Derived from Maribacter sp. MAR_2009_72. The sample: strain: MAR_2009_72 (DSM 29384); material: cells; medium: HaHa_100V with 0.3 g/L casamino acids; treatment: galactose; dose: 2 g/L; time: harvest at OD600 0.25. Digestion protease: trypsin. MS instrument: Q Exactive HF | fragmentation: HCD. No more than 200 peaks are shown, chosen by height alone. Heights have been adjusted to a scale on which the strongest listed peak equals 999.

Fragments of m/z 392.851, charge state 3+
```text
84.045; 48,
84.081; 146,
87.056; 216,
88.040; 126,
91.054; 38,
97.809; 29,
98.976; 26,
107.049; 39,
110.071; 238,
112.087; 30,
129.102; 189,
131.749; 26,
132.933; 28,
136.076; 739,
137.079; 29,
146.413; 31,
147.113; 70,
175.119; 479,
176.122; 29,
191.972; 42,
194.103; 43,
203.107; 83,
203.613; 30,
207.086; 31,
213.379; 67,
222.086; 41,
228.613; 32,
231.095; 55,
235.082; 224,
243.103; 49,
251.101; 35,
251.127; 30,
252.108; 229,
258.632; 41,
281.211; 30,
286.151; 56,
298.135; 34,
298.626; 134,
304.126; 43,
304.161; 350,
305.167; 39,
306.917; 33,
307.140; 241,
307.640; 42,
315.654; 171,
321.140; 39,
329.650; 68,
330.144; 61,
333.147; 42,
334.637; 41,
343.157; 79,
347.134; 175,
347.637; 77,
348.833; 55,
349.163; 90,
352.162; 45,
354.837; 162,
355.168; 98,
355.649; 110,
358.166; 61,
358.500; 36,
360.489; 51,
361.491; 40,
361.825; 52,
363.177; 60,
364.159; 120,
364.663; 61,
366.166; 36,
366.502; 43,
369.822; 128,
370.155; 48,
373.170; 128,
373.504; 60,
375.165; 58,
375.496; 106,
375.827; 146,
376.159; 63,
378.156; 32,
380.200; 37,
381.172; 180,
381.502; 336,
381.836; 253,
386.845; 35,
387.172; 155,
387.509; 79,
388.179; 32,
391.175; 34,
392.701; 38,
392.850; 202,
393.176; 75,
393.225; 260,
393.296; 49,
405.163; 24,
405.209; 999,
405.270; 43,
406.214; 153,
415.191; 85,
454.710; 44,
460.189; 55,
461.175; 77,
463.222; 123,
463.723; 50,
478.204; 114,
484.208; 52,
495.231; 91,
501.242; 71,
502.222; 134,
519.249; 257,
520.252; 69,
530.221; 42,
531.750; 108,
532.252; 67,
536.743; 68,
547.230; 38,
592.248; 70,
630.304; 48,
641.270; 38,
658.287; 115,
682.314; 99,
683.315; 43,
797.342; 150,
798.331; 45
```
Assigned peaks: 175.119 (y1 +R), 304.161 (y2 +E), 405.209 (y3 +T), 203.107 (y3^2+), 519.249 (y4 +N), 682.314 (y5 +Y), 797.342 (y6 +D), 463.222 (y7^2+ +K), 531.750 (y8^2+ +H), 354.837 (y8^3+), 252.108 (b2 +NH), 380.200 (b3 +K), 495.231 (b4 +D), 658.287 (b5 +Y), 329.650 (b5^2+), 286.151 (y2-H2O), 194.103 (y3-H2O^2+), 501.242 (y4-H2O), 502.222 (y4-NH3), 251.127 (y4-H2O^2+), 333.147 (y5-NH3^2+), 454.710 (y7-NH3^2+), 235.082 (b2-NH3), 363.177 (b3-NH3), 478.204 (b4-NH3), 641.270 (b5-NH3), 321.140 (b5-NH3^2+), 378.156 (b6-NH3^2+), 87.056 (a1), 386.845 (p-H2O^3+), 387.172 (p-NH3^3+), 392.850 (p^3+), 231.095 (internal-TE), 84.045 (Imm-E-H2O), 84.081 (Imm-K-NH3), 88.040 (Imm-D), 110.071 (Imm-H), 112.087 (Imm-R-NH3), 136.076 (Imm-Y), 137.079 (Imm-Y isotope), 176.122 (y1 isotope), 305.167 (y2 isotope), 355.168 (y8^3+ isotope), 387.509 (p-NH3^3+ isotope), 406.214 (y3 isotope), 463.723 (y7^2+ isotope), 520.252 (y4 isotope), 532.252 (y8^2+ isotope), 683.315 (y5 isotope)
Candidate peptides:
1. NHKDYNTER (prob. 99%)
Elemental formula: C48H73N17O18
Intensity explained: 56%
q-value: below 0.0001
Precursor neutral mass: 1175.531 Da
Order not fixed by the main ion series: none